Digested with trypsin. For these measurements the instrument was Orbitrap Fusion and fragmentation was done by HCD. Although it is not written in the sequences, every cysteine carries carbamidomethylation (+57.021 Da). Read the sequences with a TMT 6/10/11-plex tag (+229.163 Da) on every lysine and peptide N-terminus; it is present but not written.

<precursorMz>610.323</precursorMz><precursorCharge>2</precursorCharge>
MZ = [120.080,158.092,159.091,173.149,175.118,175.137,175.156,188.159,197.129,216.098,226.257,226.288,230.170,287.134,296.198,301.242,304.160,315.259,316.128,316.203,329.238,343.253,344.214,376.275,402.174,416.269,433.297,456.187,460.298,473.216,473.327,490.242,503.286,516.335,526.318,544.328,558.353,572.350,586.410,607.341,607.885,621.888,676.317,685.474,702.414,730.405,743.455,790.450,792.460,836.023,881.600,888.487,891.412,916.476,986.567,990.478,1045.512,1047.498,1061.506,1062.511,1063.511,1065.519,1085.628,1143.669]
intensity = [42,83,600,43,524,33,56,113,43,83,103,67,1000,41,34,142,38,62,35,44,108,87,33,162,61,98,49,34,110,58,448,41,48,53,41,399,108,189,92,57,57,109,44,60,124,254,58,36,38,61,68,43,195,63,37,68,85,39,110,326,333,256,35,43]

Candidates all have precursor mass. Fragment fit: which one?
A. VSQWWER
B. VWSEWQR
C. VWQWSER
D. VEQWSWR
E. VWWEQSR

VSQWWER (A). Matched fragment ions of the b and y series: 10 for A, 4 for B, 6 for C, 4 for D and 4 for E.

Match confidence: firm, 99%
Fragment matches:
- y1-NH3, 158.09
- immonium W, 159.09
- y1, 175.12
- tag ion, 230.17
- y2-NH3, 287.13
- a1, 301.24
- y2, 304.16
- b1, 329.24
- internal SQW, 402.17
- b2, 416.27
- y3-NH3, 473.22
- y3, 490.24
- a3, 516.34
- b3-H2O, 526.32
- b3, 544.33
- y4, 676.32
- a4, 702.41
- b4, 730.41
- a5, 888.49
- y6, 891.41
- b5, 916.48